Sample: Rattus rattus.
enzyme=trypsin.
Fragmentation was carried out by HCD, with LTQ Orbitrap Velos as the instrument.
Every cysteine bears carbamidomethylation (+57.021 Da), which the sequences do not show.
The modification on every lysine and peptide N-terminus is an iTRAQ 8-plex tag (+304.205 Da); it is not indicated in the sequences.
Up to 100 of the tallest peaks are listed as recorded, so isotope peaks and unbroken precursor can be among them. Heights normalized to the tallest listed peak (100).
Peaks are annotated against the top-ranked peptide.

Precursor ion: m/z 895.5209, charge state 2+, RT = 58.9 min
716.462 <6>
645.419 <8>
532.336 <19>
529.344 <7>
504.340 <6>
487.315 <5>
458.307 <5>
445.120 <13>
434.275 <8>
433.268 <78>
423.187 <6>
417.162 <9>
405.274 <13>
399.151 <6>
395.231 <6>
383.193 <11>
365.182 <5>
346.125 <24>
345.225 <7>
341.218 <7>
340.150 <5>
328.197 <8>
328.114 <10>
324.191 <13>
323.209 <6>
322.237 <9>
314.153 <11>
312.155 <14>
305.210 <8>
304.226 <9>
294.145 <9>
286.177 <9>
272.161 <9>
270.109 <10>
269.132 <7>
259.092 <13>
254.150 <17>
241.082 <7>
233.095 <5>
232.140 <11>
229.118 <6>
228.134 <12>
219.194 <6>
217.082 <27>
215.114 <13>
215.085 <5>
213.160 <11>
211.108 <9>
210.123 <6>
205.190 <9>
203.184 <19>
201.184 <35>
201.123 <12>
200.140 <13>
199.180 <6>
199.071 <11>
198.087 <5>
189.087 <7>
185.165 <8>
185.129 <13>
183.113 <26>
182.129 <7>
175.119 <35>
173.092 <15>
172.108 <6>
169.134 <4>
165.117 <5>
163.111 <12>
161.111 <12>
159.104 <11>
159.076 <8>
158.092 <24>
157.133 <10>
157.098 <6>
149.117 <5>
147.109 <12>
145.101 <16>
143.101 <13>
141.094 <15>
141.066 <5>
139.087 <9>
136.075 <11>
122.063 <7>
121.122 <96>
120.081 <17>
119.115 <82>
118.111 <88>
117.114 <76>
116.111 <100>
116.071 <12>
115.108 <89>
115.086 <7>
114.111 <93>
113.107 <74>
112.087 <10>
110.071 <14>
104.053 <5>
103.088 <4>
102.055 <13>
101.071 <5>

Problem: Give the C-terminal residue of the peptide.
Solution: Residue: arginine (R).

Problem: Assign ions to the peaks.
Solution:
* 175.119 = y1
* 232.140 = y2
* 345.225 = y3
* 458.307 = y4
* 529.344 = y5
* 433.268 = b1
* 532.336 = b2
* 645.419 = b3
* 716.462 = b4
* 158.092 = y1-NH3
* 215.114 = y2-NH3
* 328.197 = y3-NH3
* 405.274 = a1
* 504.340 = a2
* 254.150 = int. LAS-H2O
* 272.161 = int. LAS
* 286.177 = int. TAL
* 328.114 = int. SEE-H2O
* 346.125 = int. SEE
* 417.162 = int. ASEE
* 101.071 = immonium Q
* 102.055 = immonium E
* 112.087 = immonium R-NH3
* 305.210 = whole tag
* 113.107 = reporter ion
* 114.111 = reporter ion
* 115.108 = reporter ion
* 116.111 = reporter ion
* 117.114 = reporter ion
* 118.111 = reporter ion
* 119.115 = reporter ion
* 121.122 = reporter ion
* 434.275 = b1 13C

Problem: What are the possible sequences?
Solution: QVLASEEVTALLGR (0.99)

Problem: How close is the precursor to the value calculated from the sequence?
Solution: The deviation from the calculated m/z of 895.5199 is +1.1 ppm.

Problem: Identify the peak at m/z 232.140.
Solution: Assignment for m/z 232.140: y2, i.e. the last 2 residues (GR), charge 1+.

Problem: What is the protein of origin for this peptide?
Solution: [histone H3]-trimethyl-L-lysine(4) demethylase (Kdm5c, A0ABK0LYB6, Rattus norvegicus), residues 1294 to 1307; it is shared, with other genes numbering 1.